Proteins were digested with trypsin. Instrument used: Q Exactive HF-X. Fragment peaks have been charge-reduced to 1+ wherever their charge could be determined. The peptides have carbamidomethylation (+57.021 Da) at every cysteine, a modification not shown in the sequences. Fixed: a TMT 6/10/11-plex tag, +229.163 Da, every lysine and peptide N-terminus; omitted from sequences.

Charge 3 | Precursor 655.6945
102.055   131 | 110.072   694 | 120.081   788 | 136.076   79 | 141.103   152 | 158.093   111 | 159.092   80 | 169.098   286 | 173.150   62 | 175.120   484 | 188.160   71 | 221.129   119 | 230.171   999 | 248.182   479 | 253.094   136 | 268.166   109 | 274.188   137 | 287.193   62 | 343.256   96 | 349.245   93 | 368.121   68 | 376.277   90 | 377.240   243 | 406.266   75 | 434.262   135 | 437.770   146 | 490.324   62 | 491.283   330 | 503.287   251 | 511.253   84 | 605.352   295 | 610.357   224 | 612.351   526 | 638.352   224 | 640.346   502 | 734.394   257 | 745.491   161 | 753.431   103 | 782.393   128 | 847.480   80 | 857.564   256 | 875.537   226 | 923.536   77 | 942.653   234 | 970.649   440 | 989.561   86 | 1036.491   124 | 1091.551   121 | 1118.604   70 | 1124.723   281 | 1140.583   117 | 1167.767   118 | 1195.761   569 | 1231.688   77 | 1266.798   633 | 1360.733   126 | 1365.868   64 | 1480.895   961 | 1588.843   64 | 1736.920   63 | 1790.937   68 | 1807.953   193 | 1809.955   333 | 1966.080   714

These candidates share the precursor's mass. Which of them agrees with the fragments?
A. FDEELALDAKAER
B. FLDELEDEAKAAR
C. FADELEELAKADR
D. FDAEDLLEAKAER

Answer B: FLDELEDEAKAAR. Matched fragment ions of the b and y series: 4 for A, 14 for B, 4 for C and 4 for D.

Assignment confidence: very high, 99%
Explained peaks: 102.055 (immonium E), 120.081 (immonium F), 158.093 (y1-NH3), 175.120 (y1), 230.171 (tag ion), 349.245 (a1), 377.240 (b1), 437.770 (y6++), 490.324 (b2), 605.352 (b3), 734.394 (b4), 745.491 (y5), 847.480 (b5), 989.561 (y7), 1091.551 (b7), 1118.604 (y8), 1231.688 (y9), 1360.733 (y10), 1588.843 (y12)